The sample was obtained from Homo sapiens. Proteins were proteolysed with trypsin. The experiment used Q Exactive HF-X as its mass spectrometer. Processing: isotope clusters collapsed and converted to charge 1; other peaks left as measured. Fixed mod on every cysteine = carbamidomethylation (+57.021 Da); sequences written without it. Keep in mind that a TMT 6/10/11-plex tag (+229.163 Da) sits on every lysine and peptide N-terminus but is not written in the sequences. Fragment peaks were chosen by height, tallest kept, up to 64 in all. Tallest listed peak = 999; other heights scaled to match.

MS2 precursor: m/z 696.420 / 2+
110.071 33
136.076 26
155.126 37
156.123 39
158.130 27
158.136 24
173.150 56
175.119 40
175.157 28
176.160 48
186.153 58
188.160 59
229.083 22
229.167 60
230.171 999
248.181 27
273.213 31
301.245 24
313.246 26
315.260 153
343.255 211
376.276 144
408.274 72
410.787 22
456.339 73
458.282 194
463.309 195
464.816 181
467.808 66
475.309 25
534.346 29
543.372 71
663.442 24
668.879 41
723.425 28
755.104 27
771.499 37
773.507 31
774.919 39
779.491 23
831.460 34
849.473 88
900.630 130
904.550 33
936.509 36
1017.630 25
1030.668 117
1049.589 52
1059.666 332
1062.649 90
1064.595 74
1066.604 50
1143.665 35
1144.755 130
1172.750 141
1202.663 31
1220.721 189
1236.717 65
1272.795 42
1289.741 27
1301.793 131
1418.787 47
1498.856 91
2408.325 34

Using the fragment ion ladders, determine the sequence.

The precursor appears at m/z 696.420 with charge 2+; its neutral mass is 1390.825 Da.

y series, C-terminal residue first, counted from water plus a proton (19.018):
y1 376.276: +357.258 = K(+229.16)
y2 463.309: +87.033 = S
y3 534.346: +71.037 = A
y? 849.473: +315.127 = tentatively E + W, order unknown
y? 936.509: +87.036 = S
y? 1049.589: +113.080 = L/I
MH+ - last y ion: 342.24 = L/I with the terminal +229.16

Series: b; read from: N-terminus; start: a proton (1.007):
b1 343.255: +342.248 = L/I with the terminal +229.16
b2 456.339: +113.084 = L/I
b3 543.372: +87.033 = S

These singly charged ions give only part of the sequence: LLS<gap 315.127>ASK. L = Leu or Ile.

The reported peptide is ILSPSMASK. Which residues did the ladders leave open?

315.127: PSM, 315.125 by calculation
Its calculated mass is 1390.826 Da, and the precursor gives 1390.825.

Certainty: high, 99%
Annotated peaks: y1 at 376.28; y2 at 463.31; y3 at 534.35; y6 at 849.47; y7 at 936.51; y8 at 1049.59; b1 at 343.26; b2 at 456.34; b3 at 543.37; y6-H2O at 831.46; a1 at 315.26; intact tag at 230.17